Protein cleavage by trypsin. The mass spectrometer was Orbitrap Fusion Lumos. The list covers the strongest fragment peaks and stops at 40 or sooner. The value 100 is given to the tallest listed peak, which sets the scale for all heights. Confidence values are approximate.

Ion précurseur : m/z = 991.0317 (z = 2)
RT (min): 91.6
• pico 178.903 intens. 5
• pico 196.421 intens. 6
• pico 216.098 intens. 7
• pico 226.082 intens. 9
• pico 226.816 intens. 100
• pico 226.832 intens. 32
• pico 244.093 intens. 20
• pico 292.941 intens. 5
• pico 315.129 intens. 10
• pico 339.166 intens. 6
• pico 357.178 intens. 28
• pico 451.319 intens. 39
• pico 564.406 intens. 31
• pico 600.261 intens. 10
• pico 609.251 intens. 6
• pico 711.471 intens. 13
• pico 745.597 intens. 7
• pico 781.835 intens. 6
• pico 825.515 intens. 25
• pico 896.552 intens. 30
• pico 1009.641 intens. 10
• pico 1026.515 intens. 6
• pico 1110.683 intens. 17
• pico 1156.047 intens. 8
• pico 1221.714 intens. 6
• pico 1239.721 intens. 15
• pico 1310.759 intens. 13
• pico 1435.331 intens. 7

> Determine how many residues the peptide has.
Length: 15 residues.

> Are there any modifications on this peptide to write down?
Yes, specifically a TMTpro tag on K15.

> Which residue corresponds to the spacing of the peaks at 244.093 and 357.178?
The gap comes to 113.085. The residue that fits is leucine or isoleucine (L/I), residue mass 113.084.

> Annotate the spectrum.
{"451.319": "y1 +K(+304.21)", "564.406": "y2 +L", "711.471": "y3 +F", "825.515": "y4 +N", "896.552": "y5 +A", "1009.641": "y6 +L", "1110.683": "y7 +T", "1239.721": "y8 +E", "1310.759": "y9 +A", "244.093": "b2 +NE", "357.178": "b3 +L", "600.261": "b5 +NE", "1221.714": "y8-H2O", "226.082": "b2-H2O", "339.166": "b3-H2O", "216.098": "a2", "315.129": "internal NEA"}

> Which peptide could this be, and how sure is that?
NELNEAAETLANFLK(+304.21)
Confidence in the match: near certain

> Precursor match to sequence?
Against the calculated m/z of 991.0317, the error is 0.0 ppm.

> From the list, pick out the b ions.
b2, b3 and b5.

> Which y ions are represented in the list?
y1, y2, y3, y4, y5, y6, y7, y8 and y9.